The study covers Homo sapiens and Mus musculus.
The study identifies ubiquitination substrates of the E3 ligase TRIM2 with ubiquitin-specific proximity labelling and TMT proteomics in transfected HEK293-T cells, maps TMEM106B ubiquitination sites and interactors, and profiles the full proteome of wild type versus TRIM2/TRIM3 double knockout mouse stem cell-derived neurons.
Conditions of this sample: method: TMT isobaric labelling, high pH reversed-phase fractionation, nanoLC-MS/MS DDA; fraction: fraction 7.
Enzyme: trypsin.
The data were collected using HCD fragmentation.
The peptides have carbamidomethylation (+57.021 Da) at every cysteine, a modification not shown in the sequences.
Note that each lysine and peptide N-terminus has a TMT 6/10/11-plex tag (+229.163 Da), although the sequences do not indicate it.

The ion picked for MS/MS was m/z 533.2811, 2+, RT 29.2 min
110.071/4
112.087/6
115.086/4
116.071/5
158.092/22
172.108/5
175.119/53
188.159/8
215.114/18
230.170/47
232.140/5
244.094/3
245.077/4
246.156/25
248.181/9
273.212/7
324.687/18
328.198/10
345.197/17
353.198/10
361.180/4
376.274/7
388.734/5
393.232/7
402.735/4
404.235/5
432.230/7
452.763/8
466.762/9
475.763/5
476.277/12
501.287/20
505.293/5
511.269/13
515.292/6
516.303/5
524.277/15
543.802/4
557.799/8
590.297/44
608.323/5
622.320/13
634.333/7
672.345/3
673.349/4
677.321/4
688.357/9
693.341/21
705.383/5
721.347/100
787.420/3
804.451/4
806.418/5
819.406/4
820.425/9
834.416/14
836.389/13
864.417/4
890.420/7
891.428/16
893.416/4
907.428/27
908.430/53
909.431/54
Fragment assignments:
721.347 b5
175.119 y1
230.170 tag ion
590.297 b4
158.092 y1-NH3
693.341 a5
215.114 y2-NH3
345.197 b1
524.277 precursor-H2O 2+
834.416 b6
328.198 y3-NH3
432.230 b2
634.333 y6
112.087 immonium R-NH3
232.140 y2
404.235 a2
361.180 y7 2+
Shortlist:
  DSTGMLGR (95%)
Mods: only the fixed ones | Theoretical neutral mass: 1064.5487 Da | Share of listed intensity explained: 46% | Measured neutral mass: 1064.548 Da | Order not fixed by the main ion series: T3-G4